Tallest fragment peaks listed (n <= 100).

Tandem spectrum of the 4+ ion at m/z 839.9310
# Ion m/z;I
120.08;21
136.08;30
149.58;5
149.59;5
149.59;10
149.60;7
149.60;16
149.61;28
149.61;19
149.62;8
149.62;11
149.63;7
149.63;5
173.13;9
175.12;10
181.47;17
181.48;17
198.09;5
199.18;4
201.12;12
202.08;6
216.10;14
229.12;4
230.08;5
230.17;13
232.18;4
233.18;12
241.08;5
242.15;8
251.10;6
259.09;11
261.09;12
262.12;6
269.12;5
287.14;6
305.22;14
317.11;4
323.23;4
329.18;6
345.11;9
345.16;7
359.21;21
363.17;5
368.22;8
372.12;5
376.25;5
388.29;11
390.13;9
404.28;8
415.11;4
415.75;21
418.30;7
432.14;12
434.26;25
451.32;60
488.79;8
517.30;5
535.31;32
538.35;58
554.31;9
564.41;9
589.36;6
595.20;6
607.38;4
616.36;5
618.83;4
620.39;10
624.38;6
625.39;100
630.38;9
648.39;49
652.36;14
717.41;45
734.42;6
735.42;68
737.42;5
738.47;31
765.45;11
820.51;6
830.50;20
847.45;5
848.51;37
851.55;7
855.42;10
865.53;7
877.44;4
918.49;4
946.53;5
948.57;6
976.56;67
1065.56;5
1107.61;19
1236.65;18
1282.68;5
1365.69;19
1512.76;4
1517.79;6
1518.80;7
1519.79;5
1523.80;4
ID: [TMTpro]-ETISLQMEEFNTAIYSNDDLLSSK[TMTpro] (confidence 0.99)
PTMs: a TMTpro tag on the N-terminus and a TMTpro tag on K24
Calculated monoisotopic mass: 3355.6990 Da
Precursor mass error: -1.2 ppm
Explained intensity: 68%
Bonds covered: 16 of 23
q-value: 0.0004
From protein: Reticulon-4 (Rtn4, Q99P72)
Species: Mus musculus
Observed mass: 3355.695 Da
Order not fixed by the main ion series: N11-Y15, S16-D19
Identified fragments: {"120.08": "F immonium", "136.08": "Y immonium", "173.13": "IS-28 internal", "198.09": "NT-18 internal", "201.12": "IS internal", "202.08": "SN internal", "216.10": "NT internal", "229.12": "DL internal", "230.08": "ND internal", "241.08": "EE-18 internal", "242.15": "LQ internal", "251.10": "YS internal", "259.09": "EE internal", "261.09": "ME internal", "262.12": "FN internal", "269.12": "NTA-18 internal", "287.14": "NTA internal", "305.22": "whole tag", "317.11": "SND internal", "329.18": "SLQ internal", "345.11": "NDD internal", "345.16": "FNT-18 internal", "363.17": "FNT internal", "372.12": "MEE-18 internal", "390.13": "MEE internal", "432.14": "SNDD internal", "434.26": "b1", "451.32": "y1", "517.30": "b2-18", "535.31": "b2", "538.35": "y2", "607.38": "y3-18", "620.39": "a3", "625.39": "y3", "630.38": "b3-18", "648.39": "b3", "717.41": "b4-18", "735.42": "b4", "738.47": "y4", "820.51": "a5", "830.50": "b5-18", "848.51": "b5", "851.55": "y5", "948.57": "y6-18", "976.56": "b6", "1107.61": "b7", "1236.65": "b8", "1282.68": "y9", "1365.69": "b9", "1512.76": "b10"}

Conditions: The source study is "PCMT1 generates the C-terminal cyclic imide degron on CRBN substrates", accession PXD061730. Species listed for the study: Homo sapiens and Mus musculus. Sample details: run type: fraction series; material: hippocampus; tmt channels: wild type and Crbn knockout mice (4 each); fraction: 7. Proteins were proteolysed with trypsin. How were the spectra acquired? On Orbitrap Eclipse, using HCD.